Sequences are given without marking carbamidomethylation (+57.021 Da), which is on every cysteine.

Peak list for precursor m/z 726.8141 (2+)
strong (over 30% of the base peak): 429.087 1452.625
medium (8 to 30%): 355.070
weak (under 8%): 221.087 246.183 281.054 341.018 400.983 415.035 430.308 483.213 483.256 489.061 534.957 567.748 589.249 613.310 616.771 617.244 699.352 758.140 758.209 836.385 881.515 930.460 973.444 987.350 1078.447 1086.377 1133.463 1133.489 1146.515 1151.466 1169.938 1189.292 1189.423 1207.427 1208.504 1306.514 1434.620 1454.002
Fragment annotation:
m/z 246.183: y_2 +VK
m/z 836.385: y_7
m/z 973.444: y_8 +H
m/z 1133.463: y_9 +C
m/z 616.771: y_10++ +V
m/z 617.244: b_5
m/z 1306.514: b_11
m/z 1189.423: b_10-H2O
m/z 589.249: a_5
m/z 1452.625: precursor
Call: GYVCHCTAEEVK, probability 0.90
Elemental formula: C60H93N17O21S2
Monoisotopic mass: 1451.6173 Da
Precursor error: -2.5 ppm
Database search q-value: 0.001
Precursor neutral mass: 1451.614 Da
Order not fixed by the main ion series: G1-Y2, C6-E10

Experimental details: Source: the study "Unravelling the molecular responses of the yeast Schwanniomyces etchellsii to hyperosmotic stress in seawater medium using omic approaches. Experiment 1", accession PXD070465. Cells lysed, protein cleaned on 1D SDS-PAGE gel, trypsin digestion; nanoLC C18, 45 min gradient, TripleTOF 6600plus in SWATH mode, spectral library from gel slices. Sample conditions: organism: Schwanniomyces etchellsii; strain: CECT 11406; material: yeast cells. Proteins were subjected to digestion with trypsin. These spectra were measured on TripleTOF 6600+.